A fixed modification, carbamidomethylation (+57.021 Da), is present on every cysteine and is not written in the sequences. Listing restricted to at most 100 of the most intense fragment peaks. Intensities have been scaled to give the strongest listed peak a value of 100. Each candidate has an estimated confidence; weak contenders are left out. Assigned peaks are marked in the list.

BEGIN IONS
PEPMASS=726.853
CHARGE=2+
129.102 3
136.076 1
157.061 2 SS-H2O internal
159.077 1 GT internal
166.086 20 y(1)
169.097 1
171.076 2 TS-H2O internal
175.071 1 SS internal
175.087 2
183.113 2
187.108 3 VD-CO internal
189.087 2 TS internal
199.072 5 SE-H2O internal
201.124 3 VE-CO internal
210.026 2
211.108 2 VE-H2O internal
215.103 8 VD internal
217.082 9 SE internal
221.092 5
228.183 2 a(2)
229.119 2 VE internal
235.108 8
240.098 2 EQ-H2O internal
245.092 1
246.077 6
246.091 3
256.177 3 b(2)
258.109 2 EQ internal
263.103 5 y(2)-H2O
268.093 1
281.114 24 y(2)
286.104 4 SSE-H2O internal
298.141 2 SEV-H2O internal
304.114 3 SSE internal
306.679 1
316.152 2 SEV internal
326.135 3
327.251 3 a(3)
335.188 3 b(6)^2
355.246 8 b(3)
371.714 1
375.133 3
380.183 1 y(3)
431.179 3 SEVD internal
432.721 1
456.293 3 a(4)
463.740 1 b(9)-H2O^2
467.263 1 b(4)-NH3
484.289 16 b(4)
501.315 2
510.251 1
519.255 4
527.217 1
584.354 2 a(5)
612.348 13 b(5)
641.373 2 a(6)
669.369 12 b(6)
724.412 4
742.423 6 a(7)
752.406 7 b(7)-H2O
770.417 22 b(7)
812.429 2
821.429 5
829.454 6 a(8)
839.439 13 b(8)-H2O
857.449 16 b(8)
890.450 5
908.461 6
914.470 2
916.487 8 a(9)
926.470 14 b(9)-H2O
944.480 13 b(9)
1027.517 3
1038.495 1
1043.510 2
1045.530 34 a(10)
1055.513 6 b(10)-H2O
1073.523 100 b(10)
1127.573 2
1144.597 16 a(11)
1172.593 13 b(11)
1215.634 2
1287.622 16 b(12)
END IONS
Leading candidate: RVVEQGTSSEVDF
Estimated confidence: confident, 99%
PTMs: none | Elemental formula: C61H97N17O24 | Bond coverage: 11 of 12 | Protein match: Translocon-associated protein subunit alpha (trap-1, Q95XT5) | Residues whose order the peaks leave open: R1-V2

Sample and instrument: Taxon: Caenorhabditis elegans. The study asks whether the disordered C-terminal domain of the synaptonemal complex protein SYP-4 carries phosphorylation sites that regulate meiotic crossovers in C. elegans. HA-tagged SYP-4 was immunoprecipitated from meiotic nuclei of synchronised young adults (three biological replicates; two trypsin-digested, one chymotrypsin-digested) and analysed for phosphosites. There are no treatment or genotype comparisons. Conditions of this sample: strain: syp-4::ha(ie29); gfp::cosa-1(meIs8); genotype: HA-tagged SYP-4, GFP-tagged COSA-1; material: meiotic nuclei from germline; time: young adult (48 hours after L1); medium: peptone-enriched nematode growth medium with E. coli OP50; treatment: bait: anti-HA antibody (SYP-4::HA); extract: anti-HA immunoprecipitation, in-gel digestion. Digestion was done with chymotrypsin.